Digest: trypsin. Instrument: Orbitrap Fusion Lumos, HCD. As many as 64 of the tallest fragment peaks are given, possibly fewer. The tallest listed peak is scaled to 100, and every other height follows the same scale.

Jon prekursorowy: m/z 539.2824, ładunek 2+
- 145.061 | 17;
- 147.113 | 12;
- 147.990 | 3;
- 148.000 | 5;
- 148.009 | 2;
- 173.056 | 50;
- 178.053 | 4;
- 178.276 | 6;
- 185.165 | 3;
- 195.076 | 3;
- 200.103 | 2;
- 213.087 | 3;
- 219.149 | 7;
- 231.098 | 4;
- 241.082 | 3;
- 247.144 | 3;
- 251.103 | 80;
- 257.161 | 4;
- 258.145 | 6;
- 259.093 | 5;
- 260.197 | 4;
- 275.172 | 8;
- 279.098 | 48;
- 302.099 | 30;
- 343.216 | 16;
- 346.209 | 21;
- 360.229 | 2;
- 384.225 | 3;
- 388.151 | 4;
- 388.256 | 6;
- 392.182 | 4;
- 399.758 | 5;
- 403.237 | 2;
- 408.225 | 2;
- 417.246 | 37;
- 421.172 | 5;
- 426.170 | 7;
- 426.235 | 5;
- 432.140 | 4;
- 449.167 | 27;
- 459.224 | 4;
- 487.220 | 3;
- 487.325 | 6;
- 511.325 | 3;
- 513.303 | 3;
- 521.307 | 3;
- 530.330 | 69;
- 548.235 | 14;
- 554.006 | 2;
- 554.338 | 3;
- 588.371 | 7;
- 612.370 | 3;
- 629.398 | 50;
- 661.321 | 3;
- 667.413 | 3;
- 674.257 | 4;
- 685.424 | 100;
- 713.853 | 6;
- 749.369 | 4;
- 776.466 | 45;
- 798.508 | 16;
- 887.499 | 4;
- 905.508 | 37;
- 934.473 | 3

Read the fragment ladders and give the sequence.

Precursor neutral mass is 1076.550 Da (m/z 539.2824, charge state 2+).

y series, C-terminal residue first, counted from water plus a proton (19.018):
y1 147.113: +128.095 = K
y2 275.172: +128.059 = Q
y3 346.209: +71.037 = A
y4 417.246: +71.037 = A
y5 530.330: +113.084 = L/I
y6 629.398: +99.068 = V
y7 776.466: +147.068 = F
y8 905.508: +129.042 = E
Taking the last y ion from MH+ leaves 172.05 = maybe D + G; order not shown

The b series goes from the N-terminus, and its starting value is a proton (1.007):
b 173.056: +172.049 = maybe D + G; order not shown
b 302.099: +129.043 = E
b 449.167: +147.068 = F
b 548.235: +99.068 = V
b 661.321: +113.086 = L/I

Result: <gap 172.049>EFVLAAQK, incomplete where a mass is shown. Mass does not tell L from I, so L stands for either.

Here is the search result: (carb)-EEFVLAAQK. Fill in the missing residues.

(carb)-E accounts for the 172.049 gap (calc. 172.048).
The peptide's calculated mass is 1076.550 Da.

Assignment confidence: good
Peak labels: 145.061 = a1+, 147.113 = y1+, 173.056 = b1+, 200.103 = internal AQ, 219.149 = internal FV-CO, 247.144 = internal FV, 257.161 = y2-H2O+, 258.145 = y2-NH3+, 275.172 = y2+, 302.099 = b2+, 346.209 = y3+, 360.229 = internal FVL, 384.225 = internal LAAQ, 417.246 = y4+, 421.172 = a3+, 449.167 = b3+, 513.303 = y5-NH3+, 530.330 = y5+, 548.235 = b4+, 612.370 = y6-NH3+, 629.398 = y6+, 661.321 = b5+, 776.466 = y7+, 887.499 = y8-H2O+, 905.508 = y8+